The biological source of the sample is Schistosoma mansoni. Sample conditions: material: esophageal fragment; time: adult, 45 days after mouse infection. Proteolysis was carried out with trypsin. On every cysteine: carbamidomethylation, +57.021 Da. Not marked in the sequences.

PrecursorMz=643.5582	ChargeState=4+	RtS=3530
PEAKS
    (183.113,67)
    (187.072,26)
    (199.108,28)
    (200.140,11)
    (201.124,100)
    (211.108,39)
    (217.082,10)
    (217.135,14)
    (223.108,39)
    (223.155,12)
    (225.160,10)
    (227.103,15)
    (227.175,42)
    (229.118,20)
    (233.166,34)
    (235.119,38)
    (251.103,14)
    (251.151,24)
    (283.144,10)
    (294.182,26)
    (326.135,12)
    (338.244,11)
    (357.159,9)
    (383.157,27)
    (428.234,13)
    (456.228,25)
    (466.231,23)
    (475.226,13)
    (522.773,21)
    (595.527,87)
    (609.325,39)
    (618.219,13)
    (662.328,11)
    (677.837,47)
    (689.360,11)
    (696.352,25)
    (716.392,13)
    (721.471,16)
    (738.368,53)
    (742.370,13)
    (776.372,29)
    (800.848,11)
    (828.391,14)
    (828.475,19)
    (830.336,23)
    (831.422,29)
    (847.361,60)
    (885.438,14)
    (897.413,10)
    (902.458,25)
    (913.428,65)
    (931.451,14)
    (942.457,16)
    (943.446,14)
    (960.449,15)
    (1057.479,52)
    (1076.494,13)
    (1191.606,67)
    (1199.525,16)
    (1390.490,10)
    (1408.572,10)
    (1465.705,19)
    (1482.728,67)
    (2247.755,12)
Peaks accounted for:
* 931.451 = y9
* 466.231 = y9^2
* 522.773 = y10^2 +I
* 1191.606 = y11 +F
* 677.837 = y12^2 +Y
* 1482.728 = y13 +Q
* 1057.479 = y18^2
* 847.361 = b7
* 960.449 = b8 +L
* 428.234 = y3-17
* 696.352 = y7-17
* 1465.705 = y13-17
* 830.336 = b7-17
* 1199.525 = b10-18
First choice: TKLDCDNLEQYFISMGGGPNRR
Posterior probability: 90%
PTMs: only the fixed ones | Formula: C108H171N33O36S2 | Calculated mass: 2570.2006 Da | Precursor mass error: +1.2 ppm | Share of listed intensity explained: 27% | Bonds covered: 8 of 21 | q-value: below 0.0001 | Taxon: Schistosoma mansoni
Another precursor seems to contribute: EVDGFESDLFK (2+), giving b2 229.118, y2 294.182, y5 609.325, y6 738.368, y7 885.438, y8 942.457